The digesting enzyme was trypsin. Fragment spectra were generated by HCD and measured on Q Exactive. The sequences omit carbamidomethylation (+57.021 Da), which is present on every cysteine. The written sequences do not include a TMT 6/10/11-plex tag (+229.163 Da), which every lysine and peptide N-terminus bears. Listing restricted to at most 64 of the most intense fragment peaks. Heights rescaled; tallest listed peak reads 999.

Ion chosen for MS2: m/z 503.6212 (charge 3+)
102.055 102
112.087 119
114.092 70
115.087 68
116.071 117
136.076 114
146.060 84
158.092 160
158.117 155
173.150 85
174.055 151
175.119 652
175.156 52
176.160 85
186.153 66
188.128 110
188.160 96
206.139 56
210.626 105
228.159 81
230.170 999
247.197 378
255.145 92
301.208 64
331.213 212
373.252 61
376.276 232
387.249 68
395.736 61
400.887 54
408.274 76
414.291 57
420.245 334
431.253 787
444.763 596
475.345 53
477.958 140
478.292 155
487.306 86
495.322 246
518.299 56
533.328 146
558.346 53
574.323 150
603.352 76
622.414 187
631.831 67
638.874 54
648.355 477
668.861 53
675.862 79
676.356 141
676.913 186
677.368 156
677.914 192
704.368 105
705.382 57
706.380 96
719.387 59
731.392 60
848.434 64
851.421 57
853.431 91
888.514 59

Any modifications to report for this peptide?
Yes, specifically oxidation to kynurenine on W1.

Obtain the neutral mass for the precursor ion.
1507.842 Da, the result of (m/z minus 1.00728) times 3.

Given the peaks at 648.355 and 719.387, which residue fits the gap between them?
gap=71.032; residue=alanine (A); residue mass=71.037

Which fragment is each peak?
cleaved tag 230.170
y(5)++ 431.253
y(1) 175.119
b(3) 648.355
b(1) 420.245
y(3)++ 331.213
y(1)-NH3 158.092
b(2) 533.328
R-NH3 immonium 112.087
E immonium 102.055
b(6)++ 603.352
b(5) 848.434
y(4)++ 395.736
b(4) 719.387
int AEK 558.346

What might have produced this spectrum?
W[Trp->Kynurenin]IDAEKER [90%]

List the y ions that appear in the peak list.
y1, y3, y4 and y5.

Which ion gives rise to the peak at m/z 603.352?
m/z 603.352 = b(6)++; the first 6 residues (WIDAEK), charge 2+.

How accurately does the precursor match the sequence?
The theoretical value, m/z 503.6206, yields a relative error of +1.1 ppm.

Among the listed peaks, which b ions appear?
b1, b2, b3, b4, b5 and b6.